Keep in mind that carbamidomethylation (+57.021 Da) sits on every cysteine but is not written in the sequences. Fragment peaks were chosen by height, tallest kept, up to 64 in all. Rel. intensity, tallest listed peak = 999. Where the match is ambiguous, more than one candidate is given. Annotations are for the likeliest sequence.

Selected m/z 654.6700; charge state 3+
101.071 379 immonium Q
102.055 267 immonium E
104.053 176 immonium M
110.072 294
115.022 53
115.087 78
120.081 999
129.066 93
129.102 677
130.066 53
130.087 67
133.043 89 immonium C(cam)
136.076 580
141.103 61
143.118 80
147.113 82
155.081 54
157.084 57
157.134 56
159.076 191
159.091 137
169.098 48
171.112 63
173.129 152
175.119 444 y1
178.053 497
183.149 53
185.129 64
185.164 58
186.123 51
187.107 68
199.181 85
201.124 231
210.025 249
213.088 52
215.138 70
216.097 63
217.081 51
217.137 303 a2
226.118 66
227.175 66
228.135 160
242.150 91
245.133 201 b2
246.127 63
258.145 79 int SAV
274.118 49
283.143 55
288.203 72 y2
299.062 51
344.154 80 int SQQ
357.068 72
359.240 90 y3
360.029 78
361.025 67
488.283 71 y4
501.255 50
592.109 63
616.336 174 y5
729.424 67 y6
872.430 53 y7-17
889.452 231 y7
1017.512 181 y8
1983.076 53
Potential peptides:
1) MLSAVSQQVQCIQEALR via the M+1 peak (90%)
Modifications: only the fixed ones; Chemical formula: C81H141N25O27S2; Monoisotopic mass: 1959.9870 Da; Matched intensity: 31%; Bonds covered: 9 of 16; Protein match: Cytoplasmic dynein 1 heavy chain 1 (DYNC1H1, Q14204); Species: Homo sapiens; Measured neutral mass: 1960.988 Da (M+1 peak); Order not shown by the fragments: M1-L2, S3-V9

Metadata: In terms of species, the sample is from Homo sapiens. Protein digestion was performed with trypsin. Fragmented by HCD.